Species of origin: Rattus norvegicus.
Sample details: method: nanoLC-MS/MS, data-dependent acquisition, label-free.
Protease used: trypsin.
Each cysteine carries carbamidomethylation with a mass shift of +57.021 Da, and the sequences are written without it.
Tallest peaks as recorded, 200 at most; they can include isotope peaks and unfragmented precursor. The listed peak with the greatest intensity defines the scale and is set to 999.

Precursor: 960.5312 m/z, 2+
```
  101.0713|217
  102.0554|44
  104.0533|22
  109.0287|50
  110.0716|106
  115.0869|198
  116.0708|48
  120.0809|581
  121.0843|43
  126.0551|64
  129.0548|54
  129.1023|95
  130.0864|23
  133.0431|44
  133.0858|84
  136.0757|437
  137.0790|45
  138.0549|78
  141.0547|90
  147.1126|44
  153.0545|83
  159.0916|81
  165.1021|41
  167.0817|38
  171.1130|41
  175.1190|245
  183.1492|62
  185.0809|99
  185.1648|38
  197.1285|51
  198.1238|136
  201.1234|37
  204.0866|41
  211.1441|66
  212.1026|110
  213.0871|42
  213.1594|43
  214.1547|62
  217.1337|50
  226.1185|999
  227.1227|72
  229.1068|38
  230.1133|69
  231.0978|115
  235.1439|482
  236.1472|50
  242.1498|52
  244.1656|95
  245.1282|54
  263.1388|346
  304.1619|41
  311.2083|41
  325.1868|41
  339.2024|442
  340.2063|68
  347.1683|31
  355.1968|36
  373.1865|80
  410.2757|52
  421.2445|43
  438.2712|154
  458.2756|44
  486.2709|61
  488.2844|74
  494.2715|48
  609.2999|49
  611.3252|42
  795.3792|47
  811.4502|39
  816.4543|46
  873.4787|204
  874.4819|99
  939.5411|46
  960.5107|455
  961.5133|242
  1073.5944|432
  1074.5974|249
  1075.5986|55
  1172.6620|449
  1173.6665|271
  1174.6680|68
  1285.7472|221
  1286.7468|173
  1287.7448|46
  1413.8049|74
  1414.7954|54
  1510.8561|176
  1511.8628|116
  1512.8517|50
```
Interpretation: YVFPQIVLSGSQLALER 0.99
Modified residues: none | Elemental formula: C89H142N22O25 | Mass error: -2.0 ppm | Share of listed intensity explained: 69% | Source protein: Similar to Vanin-3 (Predicted) (Vnn3, A6JUN4) | Protein positions: 439-455 | Residues the ladder does not order: Y1-V2, L8-S9, S11-L13, A14-L15
Explained peaks:
101.0713	imm(Q)
102.0554	imm(E)
120.0809	imm(F)
121.0843	imm(F) isotope
136.0757	imm(Y)
137.0790	imm(Y) isotope
175.1190	y1+
185.1648	int IV-CO
198.1238	int PQ-CO
201.1234	int LS
213.1594	int IV
214.1547	int QI-CO
226.1185	int PQ
227.1227	int PQ isotope
235.1439	a2+
236.1472	a2+ isotope
242.1498	int QI
245.1282	b2-H2O+
263.1388	b2+
304.1619	y2+
339.2024	int PQI
340.2063	int PQI isotope
373.1865	int FPQ
438.2712	int PQIV
486.2709	int FPQI
488.2844	y4+
816.4543	y7+
873.4787	y8+
874.4819	y8+ isotope
1073.5944	y10+
1074.5974	y10+ isotope
1075.5986	y10+ 2nd isotope
1172.6620	y11+
1173.6665	y11+ isotope
1174.6680	y11+ 2nd isotope
1285.7472	y12+
1286.7468	y12+ isotope
1287.7448	y12+ 2nd isotope
1413.8049	y13+
1510.8561	y14+
1511.8628	y14+ isotope